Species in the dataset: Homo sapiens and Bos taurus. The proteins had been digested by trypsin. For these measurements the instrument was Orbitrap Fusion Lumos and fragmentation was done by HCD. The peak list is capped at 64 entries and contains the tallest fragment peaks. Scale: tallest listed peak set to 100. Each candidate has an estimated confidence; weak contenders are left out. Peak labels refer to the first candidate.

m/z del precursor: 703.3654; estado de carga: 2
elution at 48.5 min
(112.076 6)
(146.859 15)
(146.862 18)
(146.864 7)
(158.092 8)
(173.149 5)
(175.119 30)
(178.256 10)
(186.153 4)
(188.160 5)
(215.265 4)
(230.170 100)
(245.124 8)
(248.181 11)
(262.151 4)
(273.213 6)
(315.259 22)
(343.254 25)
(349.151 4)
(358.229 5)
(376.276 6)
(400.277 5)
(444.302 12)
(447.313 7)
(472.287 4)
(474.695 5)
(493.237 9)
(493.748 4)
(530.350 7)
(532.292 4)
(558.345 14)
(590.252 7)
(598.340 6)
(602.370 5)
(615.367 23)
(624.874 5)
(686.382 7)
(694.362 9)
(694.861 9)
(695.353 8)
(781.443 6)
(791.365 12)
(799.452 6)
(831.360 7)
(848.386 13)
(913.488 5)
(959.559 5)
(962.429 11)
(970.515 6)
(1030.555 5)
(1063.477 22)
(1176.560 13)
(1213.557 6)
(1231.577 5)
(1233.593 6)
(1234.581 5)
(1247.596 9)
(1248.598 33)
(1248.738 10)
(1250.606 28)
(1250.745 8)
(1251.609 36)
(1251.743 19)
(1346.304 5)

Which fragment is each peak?
158.092 y1-17 | 175.119 y1 | 230.170 whole tag | 245.124 y2-17 | 262.151 y2 | 315.259 a1 | 343.254 b1 | 444.302 b2 | 493.237 y5 | 530.350 a3 | 558.345 b3 | 590.252 y6-17 | 598.340 b4-17 | 615.367 b4 | 694.362 precursor-18(2+) | 694.861 precursor-18(2+) iso1 | 695.353 precursor-18(2+) iso2 | 781.443 b6-18 | 791.365 y8 | 799.452 b6 | 831.360 y9-17 | 848.386 y9 | 913.488 b7 | 962.429 y10 | 970.515 b8 | 1063.477 y11

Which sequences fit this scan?
- [+229.1629]-LTNGPSNGSSSR: 0.99

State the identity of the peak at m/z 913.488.
That's b7 at m/z 913.488, in other words the first 7 residues (LTNGPSN), charge 1+.

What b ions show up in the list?
b1, b2, b3, b4, b6, b7 and b8.

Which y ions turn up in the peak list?
y1, y2, y5, y8, y9, y10 and y11.

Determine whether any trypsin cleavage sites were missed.
None present.